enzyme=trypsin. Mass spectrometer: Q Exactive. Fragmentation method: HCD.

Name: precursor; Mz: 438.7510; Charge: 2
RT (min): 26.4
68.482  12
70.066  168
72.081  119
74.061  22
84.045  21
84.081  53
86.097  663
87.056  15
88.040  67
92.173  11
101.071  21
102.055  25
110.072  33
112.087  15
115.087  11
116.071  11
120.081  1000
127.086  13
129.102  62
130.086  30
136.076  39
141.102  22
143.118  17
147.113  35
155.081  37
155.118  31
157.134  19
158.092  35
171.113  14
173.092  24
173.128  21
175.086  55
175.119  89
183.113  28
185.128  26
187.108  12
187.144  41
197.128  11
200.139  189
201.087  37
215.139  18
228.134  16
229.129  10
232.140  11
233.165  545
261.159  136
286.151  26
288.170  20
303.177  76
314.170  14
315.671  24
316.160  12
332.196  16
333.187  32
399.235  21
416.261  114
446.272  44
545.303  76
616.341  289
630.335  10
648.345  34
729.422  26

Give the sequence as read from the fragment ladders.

Taking the precursor at m/z 438.7510 with its charge of 2+, we get a neutral mass of 875.487 Da.

Take water plus a proton (19.018) as the start and read the y series from the C-terminus:
y1 175.119: +156.101 = R
y? 303.177: +128.058 = tentatively Q, or A + G, order unknown
y? 416.261: +113.084 = L/I
y? 545.303: +129.042 = E
y? 616.341: +71.038 = A
y? 729.422: +113.081 = L/I
From the last y ion to the whole peptide (MH+): 147.07 = F

The b-ion series, read from the N-terminus, with a start of 1.007 (one proton):
b2 261.159: +260.152 = tentatively F + L/I, order unknown
b3 332.196: +71.037 = A

Putting the steps together: FLAEL<gap 128.058>R. This is not a full sequence. Leu and Ile weigh the same, so both are written L.

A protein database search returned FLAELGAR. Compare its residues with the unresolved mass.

GA weighs 128.059, for the gap of 128.058.
Whole peptide: calculated 875.487 Da, measured 875.487.

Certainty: 99%
Matched peaks: F immonium at 120.081, L/I immonium at 86.097, a2 at 233.165, y6 at 616.341, b2 at 261.159, y4 at 416.261, y1 at 175.119, y3 at 303.177, y5 at 545.303, int(AE) at 201.087, y1-NH3 at 158.092, y7 at 729.422, int(LA) at 185.128, y3-NH3 at 286.151, E immonium at 102.055, int(AE-CO) at 173.092, y4-NH3 at 399.235, E-H2O immonium at 84.045, int(LA-CO) at 157.134, int(LG-CO) at 143.118, b3 at 332.196, R-NH3 immonium at 112.087, int(LG) at 171.113, int(LAE) at 314.170, y2-NH3 at 229.129